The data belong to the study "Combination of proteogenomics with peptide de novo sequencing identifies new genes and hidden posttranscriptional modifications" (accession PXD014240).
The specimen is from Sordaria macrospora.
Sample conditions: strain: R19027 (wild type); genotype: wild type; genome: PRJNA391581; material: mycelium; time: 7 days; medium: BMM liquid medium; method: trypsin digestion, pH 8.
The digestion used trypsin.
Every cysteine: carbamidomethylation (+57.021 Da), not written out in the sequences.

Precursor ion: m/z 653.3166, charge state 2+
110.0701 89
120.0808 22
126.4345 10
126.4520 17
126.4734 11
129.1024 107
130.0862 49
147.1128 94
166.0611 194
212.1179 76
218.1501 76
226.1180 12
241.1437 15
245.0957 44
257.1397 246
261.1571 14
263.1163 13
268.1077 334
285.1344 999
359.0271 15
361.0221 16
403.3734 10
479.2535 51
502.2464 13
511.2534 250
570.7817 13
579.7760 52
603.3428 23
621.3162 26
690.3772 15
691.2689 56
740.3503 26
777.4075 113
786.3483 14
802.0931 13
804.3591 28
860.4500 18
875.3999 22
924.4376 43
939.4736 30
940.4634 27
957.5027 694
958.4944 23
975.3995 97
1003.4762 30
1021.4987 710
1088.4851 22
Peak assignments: 147.1128 [y1 +K], 218.1501 [y2 +A], 603.3428 [y6], 690.3772 [y7 +S], 777.4075 [y8 +S], 924.4376 [y9 +M[+15.9949]], 1021.4987 [y10 +P], 511.2534 [y10^2], 579.7760 [y11^2 +H], 285.1344 [b2 +FH], 975.3995 [b9], 1088.4851 [b10 +L], 129.1024 [y1-18], 130.0862 [y1-17], 860.4500 [y9-64], 957.5027 [y10-64], 479.2535 [y10-64^2], 502.2464 [y10-18^2], 570.7817 [y11-18^2], 257.1397 [a2], 621.3162 [p-64^2], 245.0957 [int PM[+15.9949]], 110.0701 [Imm-H], 120.0808 [Imm-F]
Call: FHPM[+15.9949]SSGTNLAK - very high
Modified residues: oxidation on M4
Molecular formula: C56H88N16O18S
Precursor error: +0.2 ppm
Explained intensity: 79%
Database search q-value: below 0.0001
Protein match: Phosphatidylinositol transfer protein SFH5 (SMACR_03640, A0A8S8ZAY3)
Location: 315-326
Taxon: Sordaria macrospora
Neutral mass: 1304.619 Da